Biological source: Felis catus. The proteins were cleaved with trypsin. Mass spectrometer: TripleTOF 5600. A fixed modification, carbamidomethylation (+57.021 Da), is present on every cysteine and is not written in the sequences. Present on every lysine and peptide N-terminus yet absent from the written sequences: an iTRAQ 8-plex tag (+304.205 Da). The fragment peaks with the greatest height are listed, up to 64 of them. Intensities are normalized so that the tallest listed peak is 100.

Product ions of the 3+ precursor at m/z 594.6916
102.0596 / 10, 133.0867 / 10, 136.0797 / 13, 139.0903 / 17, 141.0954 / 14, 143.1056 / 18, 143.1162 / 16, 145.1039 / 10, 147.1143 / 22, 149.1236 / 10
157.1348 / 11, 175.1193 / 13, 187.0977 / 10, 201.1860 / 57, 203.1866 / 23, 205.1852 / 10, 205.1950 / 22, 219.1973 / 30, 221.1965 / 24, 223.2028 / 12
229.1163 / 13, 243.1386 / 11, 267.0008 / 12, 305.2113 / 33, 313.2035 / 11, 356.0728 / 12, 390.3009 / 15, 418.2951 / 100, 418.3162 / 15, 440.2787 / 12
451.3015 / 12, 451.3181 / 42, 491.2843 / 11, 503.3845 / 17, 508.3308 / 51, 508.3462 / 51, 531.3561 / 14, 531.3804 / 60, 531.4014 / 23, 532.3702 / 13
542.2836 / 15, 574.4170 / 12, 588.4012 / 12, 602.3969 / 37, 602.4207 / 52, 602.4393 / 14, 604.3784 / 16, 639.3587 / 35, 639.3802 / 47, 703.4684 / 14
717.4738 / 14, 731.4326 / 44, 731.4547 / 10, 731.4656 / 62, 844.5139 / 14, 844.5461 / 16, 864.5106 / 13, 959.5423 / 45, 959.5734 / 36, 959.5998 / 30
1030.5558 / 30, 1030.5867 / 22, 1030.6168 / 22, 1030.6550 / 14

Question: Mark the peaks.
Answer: 418.2951 b1, 731.4656 b4, 531.3804 b2, 602.4207 b3, 508.3462 y2, 639.3802 y3, 451.3181 y1, 959.5734 b6, 305.2113 intact tag, 1030.6168 b7, 503.3845 a2, 844.5461 b5, 390.3009 a1, 703.4684 a4, 574.4170 a3

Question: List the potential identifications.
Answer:
* LLAELDAIMGK [99%]